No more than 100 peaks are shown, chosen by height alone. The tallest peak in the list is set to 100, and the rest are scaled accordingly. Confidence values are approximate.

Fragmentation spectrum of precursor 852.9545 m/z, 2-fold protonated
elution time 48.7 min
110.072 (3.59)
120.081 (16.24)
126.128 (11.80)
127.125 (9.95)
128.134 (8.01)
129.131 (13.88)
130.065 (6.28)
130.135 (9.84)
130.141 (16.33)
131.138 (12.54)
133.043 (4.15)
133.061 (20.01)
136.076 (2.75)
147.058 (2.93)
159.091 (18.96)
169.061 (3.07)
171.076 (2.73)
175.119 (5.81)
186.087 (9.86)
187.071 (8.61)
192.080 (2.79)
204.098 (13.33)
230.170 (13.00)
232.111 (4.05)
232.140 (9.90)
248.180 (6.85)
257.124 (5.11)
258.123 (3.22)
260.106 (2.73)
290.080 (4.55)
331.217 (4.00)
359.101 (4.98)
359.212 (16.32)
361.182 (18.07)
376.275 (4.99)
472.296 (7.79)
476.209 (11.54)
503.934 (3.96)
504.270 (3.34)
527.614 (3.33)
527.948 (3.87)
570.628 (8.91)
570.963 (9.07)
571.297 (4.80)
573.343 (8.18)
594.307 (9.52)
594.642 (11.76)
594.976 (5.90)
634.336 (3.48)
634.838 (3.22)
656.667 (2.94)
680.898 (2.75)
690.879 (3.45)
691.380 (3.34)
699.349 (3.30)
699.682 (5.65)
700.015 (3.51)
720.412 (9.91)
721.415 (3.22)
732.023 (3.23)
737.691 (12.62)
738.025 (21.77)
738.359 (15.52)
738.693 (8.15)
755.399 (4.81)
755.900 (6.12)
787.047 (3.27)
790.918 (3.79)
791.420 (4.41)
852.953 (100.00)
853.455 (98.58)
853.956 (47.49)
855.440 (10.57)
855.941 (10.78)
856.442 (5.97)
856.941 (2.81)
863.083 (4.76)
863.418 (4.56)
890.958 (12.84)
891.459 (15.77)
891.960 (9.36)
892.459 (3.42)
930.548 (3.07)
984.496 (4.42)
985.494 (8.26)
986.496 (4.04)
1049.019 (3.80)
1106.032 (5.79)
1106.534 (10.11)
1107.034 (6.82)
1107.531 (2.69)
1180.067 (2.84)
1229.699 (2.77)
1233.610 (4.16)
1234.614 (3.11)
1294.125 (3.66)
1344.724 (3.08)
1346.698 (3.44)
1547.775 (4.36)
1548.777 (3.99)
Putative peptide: [TMT6plex]-EITFPIIADDQ[Deamidated]GR [confident, 99%]
Mods: a TMT 6/10/11-plex tag on the N-terminus and deamidation on Q11 | Intensity explained: 52% | Backbone bonds with an ion: 9 of 12 | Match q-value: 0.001 | Protein match: Peroxiredoxin (DQK91_00535, A0A6P1ZPG7) | Position in protein: 95-107 | Organism: Oceanidesulfovibrio marinus | Observed mass: 1703.894 Da
Fragment assignments: 175.119 (y1) | 232.140 (y2) | 361.182 (y3) | 476.209 (y4) | 985.494 (y9) | 1233.610 (y11) | 1346.698 (y12) | 359.212 (b1) | 472.296 (b2) | 573.343 (b3) | 720.412 (b4) | 930.548 (b6) | 1229.699 (b9) | 1344.724 (b10) | 331.217 (a1) | 852.953 (p^2+) | 120.081 (imm(F)) | 230.170 (tag ion) | 126.128 (tag reporter) | 127.125 (tag reporter) | 128.134 (tag reporter) | 129.131 (tag reporter) | 130.135 (tag reporter) | 130.141 (tag reporter) | 131.138 (tag reporter) | 721.415 (b4 isotope) | 853.455 (p^2+ isotope) | 853.956 (p^2+ 2nd isotope) | 986.496 (y9 isotope) | 1234.614 (y11 isotope)

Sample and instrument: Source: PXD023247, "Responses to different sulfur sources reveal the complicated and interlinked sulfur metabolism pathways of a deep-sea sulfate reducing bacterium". Sampled organism(s): Oceanidesulfovibrio marinus. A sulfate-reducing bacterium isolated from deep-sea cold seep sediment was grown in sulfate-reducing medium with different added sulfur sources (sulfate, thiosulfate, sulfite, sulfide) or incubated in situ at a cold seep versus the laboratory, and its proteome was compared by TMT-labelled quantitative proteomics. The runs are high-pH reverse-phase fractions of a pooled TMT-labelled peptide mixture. Sample conditions: run type: fraction series; strain: CS1; material: cells. The digesting enzyme was trypsin. For these measurements the instrument was Q Exactive Plus and fragmentation was done by HCD.